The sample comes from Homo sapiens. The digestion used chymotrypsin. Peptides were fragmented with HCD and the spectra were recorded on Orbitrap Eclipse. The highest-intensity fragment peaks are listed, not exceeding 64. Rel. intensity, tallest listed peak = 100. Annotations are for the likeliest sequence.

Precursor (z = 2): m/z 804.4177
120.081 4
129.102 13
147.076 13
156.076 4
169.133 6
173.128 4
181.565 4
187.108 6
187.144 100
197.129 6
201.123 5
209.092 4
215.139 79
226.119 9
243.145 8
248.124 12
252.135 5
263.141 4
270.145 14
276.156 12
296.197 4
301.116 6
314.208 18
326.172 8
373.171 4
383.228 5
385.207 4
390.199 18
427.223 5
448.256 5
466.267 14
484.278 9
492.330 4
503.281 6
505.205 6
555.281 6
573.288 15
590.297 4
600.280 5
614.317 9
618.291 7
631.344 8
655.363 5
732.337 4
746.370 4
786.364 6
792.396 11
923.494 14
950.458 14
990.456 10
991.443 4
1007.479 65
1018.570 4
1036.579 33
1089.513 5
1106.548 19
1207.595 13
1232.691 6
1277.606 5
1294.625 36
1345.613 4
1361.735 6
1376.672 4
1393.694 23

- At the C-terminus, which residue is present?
  Residue: glutamate (E).

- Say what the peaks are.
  {"y(2) +KE": 276.16, "y(3) +N": 390.20, "y(4) +I": 503.28, "y(5) +Q": 631.34, "y(6) +D": 746.37, "y(8) +FG": 950.46, "y(9) +G": 1007.48, "y(10) +V": 1106.55, "y(11) +T": 1207.60, "y(12) +S": 1294.63, "y(13) +V": 1393.69, "b(2) +TI": 215.14, "b(3) +V": 314.21, "y(3)-17": 373.17, "y(5)-17": 614.32, "y(7)-17": 786.36, "y(9)-17": 990.46, "y(10)-17": 1089.51, "y(12)-17": 1277.61, "y(13)-17": 1376.67, "b(2)-18": 197.13, "b(3)-18": 296.20, "b(4)-18": 383.23, "b(5)-18": 484.28, "a(2)": 187.14, "internal-TV-28": 173.13, "internal-VS": 187.11, "internal-TV": 201.12, "internal-NK": 243.15, "internal-GDQ": 301.12, "immonium F": 120.08}

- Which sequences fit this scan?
  TIVSTVGFGDQINKE (confidence 0.99)

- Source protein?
  Septin-6 (SEPTIN6, Q14141), residues 98 to 112.

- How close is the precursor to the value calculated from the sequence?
  The deviation from the calculated m/z of 804.4174 is +0.4 ppm.

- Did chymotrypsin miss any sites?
  It contains 1, located after F8.